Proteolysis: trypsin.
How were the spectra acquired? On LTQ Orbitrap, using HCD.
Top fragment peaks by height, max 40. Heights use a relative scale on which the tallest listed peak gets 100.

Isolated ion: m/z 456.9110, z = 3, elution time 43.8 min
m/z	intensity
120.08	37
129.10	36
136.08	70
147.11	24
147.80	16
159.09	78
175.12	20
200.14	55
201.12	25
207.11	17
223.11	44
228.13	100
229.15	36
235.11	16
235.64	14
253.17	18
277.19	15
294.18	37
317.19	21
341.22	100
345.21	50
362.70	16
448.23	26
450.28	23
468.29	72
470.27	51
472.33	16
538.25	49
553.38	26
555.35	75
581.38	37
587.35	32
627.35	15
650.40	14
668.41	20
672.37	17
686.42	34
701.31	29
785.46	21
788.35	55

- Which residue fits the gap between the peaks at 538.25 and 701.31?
  The spacing comes out at 163.06. That corresponds to tyrosine (Y), residue mass 163.06.

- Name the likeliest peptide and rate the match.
  IRPTLSYDEFK (high, 99%)

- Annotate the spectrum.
  - imm(F), 120.08
- y1-H2O, 129.10
- imm(Y), 136.08
- y1, 147.11
- b3-H2O^2, 175.12
- b2-NH3, 253.17
- y2, 294.18
- b4-H2O, 450.28
- b4, 468.29
- y4, 538.25
- a5, 553.38
- b5, 581.38
- b6-H2O, 650.40
- b6, 668.41
- y5, 701.31
- y6, 788.35

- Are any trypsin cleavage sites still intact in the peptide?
  Zero.

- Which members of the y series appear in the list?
  y1, y2, y4, y5 and y6.

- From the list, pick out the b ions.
  b4, b5 and b6.